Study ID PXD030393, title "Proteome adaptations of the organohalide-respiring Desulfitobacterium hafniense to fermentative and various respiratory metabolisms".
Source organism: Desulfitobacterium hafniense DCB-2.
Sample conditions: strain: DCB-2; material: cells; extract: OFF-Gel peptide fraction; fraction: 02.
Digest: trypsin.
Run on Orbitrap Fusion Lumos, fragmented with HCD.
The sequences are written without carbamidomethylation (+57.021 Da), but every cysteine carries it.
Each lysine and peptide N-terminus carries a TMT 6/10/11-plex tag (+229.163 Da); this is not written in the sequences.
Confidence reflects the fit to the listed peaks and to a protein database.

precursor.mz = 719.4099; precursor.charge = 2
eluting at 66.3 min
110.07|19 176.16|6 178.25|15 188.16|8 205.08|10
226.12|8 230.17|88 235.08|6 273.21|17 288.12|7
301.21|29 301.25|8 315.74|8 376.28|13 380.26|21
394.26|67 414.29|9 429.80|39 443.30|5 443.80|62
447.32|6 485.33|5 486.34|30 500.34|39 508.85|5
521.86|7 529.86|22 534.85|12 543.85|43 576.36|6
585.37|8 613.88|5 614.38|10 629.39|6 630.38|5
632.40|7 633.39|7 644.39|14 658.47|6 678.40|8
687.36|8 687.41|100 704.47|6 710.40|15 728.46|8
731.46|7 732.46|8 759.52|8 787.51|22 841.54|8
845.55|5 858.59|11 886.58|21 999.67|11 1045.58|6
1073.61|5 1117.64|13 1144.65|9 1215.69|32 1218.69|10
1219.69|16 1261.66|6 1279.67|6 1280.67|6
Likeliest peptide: AKEVISM[+15.9949]GE
Estimated confidence: 99%
PTMs: oxidation on M7 | Chemical formula: C56[13C]8H110N12[15N]2O20S | Calculated monoisotopic mass: 1436.7951 Da | Precursor error: +7.1 ppm | Bonds covered: 7 of 8 | Taxon: Desulfitobacterium hafniense | Order not shown by the fragments: G8-E9
Ions assigned:
205.08  y2
230.17  cleaved tag
273.21  a1
288.12  y3-CH4SO
301.21  b1
443.80  b4(2+)
500.34  b5(2+)
534.85  b6-H2O(2+)
543.85  b6(2+)
658.47  b2
687.41  parent-CH4SO(2+)
759.52  a3
787.51  b3
858.59  a4
886.58  b4
999.67  b5
1073.61  y8-CH4SO